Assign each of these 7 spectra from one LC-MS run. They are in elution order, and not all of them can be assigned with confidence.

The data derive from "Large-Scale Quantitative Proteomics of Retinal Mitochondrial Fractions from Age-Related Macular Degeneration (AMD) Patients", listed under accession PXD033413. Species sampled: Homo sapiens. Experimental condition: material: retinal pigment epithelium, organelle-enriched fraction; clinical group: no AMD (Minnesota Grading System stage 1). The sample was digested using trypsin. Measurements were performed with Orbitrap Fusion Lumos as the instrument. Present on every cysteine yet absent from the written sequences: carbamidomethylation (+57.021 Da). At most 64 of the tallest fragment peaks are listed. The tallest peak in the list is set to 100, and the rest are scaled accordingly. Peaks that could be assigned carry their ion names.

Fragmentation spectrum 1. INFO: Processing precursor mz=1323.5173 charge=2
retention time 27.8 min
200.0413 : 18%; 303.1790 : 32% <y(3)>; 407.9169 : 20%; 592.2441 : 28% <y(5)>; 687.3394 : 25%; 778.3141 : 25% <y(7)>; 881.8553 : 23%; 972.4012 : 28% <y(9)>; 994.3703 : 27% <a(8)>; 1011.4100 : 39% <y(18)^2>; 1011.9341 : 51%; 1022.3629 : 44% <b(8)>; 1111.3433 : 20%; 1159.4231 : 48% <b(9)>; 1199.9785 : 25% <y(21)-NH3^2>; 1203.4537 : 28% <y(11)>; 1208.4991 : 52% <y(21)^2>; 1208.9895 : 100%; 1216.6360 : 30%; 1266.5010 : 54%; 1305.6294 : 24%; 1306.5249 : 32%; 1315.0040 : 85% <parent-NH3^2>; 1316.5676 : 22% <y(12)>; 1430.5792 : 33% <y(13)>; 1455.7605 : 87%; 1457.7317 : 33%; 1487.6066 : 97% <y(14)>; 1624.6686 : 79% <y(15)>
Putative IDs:
- DDFSCPYHHGNLCAGHGECEAGR, probability 99%
Residues whose order the peaks leave open: F3-C5, P6-H8, C13-A14, G15-H16, G17-E18, C19-E20, A21-R23

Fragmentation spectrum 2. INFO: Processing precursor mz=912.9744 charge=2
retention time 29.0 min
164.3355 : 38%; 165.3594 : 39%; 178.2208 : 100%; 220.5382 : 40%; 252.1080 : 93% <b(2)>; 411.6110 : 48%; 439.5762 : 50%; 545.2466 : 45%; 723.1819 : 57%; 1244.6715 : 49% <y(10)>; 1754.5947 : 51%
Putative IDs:
- HNSELETQKEQIQLK, probability 60%

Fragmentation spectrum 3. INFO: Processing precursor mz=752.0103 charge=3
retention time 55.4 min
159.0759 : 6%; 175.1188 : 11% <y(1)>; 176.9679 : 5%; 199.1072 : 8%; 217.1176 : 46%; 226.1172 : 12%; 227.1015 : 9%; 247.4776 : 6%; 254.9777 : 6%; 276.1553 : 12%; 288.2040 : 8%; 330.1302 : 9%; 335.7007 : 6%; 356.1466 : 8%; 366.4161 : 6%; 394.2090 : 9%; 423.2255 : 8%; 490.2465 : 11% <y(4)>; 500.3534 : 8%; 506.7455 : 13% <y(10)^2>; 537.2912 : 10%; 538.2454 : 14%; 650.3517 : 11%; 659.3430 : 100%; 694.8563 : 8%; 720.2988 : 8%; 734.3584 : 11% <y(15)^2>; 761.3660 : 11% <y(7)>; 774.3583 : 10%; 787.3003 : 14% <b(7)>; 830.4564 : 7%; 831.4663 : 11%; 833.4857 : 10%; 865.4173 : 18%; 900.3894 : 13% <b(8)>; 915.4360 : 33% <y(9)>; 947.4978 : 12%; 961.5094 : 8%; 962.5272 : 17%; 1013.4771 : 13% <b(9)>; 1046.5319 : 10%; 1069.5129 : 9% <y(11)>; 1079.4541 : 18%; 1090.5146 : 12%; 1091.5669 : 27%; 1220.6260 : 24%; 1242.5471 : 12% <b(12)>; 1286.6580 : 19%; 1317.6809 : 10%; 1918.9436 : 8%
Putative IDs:
- HMSSSQELLGDGPPGPSSPMSR, probability 90%
Residues whose order the peaks leave open: H1-E7, G10-D11, P14-G15, P16-S18, P19-S21

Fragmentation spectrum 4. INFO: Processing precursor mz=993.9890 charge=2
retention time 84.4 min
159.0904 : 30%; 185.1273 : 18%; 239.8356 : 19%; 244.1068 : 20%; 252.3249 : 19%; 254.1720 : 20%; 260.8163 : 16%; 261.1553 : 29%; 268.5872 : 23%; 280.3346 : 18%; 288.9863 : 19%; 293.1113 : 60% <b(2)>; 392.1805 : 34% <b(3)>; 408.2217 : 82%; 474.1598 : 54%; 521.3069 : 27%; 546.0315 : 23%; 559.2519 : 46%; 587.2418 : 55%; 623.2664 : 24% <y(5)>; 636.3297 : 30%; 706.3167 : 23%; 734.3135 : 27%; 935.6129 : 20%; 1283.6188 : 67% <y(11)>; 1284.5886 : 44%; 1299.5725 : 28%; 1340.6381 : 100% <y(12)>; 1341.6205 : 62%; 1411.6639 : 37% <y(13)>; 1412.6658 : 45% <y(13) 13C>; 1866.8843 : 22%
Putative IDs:
- YEVALAGPALELHNCMAK, probability 90%
Residues whose order the peaks leave open: Y1-E2, A4-L5, P8-H13, N14-K18

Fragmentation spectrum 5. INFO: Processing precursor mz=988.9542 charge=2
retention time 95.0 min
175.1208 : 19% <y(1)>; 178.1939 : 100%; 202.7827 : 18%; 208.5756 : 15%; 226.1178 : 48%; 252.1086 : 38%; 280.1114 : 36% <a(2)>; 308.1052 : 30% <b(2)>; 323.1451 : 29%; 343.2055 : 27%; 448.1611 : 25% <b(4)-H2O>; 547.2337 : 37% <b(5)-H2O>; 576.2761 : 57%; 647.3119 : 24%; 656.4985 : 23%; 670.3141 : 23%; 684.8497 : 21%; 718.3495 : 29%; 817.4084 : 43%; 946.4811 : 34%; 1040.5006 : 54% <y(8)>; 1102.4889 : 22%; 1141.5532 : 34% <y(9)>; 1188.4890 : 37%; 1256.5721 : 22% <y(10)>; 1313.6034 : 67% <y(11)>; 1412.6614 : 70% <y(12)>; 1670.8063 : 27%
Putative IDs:
- CFGTVVGDTPAYLYEER, probability 90%
Residues whose order the peaks leave open: C1-F2, G3-V5, P10-E16

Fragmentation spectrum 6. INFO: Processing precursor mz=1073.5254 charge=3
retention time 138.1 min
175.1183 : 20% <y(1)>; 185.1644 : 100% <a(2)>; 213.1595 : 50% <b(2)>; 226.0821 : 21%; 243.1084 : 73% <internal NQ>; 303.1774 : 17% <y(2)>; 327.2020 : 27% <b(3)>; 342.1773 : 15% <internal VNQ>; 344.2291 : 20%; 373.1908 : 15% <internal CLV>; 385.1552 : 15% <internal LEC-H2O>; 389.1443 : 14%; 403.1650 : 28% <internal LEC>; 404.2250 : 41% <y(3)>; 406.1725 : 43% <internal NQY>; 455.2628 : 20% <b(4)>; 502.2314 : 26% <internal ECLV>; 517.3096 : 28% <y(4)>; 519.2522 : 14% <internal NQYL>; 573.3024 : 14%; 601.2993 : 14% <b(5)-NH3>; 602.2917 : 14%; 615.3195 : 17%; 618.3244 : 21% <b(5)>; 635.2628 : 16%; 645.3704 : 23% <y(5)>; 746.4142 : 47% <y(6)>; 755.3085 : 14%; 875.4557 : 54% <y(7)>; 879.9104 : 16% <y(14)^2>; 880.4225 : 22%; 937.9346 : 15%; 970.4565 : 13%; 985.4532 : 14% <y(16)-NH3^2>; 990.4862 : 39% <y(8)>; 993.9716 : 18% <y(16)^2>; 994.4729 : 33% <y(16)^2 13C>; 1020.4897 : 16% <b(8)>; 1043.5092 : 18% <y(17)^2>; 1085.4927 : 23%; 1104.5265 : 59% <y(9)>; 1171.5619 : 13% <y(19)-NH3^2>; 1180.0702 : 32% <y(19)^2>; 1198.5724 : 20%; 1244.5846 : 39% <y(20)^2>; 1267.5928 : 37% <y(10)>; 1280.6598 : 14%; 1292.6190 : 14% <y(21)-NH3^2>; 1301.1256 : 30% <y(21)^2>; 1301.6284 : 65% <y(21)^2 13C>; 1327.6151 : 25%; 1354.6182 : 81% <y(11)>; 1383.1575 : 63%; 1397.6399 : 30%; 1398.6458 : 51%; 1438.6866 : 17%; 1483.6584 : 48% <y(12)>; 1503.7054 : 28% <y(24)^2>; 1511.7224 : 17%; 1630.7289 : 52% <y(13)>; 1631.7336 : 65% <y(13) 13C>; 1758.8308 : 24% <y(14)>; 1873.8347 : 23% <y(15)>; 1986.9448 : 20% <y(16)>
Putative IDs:
- LVNQYLECLVLDKFESYNDETQLTQR, probability 99%
Residues whose order the peaks leave open: L1-V2

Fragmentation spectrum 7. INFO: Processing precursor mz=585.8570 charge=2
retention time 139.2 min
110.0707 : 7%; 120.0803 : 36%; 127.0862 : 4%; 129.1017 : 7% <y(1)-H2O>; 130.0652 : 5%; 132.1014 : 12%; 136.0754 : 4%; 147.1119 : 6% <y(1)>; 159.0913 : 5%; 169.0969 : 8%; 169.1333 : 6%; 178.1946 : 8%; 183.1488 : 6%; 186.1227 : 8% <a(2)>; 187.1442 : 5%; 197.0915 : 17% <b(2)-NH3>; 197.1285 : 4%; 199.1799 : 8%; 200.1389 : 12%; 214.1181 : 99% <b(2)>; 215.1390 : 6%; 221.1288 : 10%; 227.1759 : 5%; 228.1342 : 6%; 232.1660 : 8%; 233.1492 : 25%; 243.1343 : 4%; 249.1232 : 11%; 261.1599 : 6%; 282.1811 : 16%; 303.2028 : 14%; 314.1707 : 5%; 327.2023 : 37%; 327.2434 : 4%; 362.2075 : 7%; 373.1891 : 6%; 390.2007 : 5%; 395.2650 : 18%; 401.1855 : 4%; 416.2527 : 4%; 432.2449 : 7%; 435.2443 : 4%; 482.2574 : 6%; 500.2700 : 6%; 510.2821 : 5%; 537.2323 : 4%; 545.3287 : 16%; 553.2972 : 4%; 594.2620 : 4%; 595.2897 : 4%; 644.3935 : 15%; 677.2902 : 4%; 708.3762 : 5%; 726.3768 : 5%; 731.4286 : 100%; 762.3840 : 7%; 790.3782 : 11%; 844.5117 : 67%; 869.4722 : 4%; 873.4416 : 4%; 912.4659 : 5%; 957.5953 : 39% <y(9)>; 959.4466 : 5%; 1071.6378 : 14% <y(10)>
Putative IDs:
- VNVVLSGLLEK, probability 90%
Residues whose order the peaks leave open: V3-E10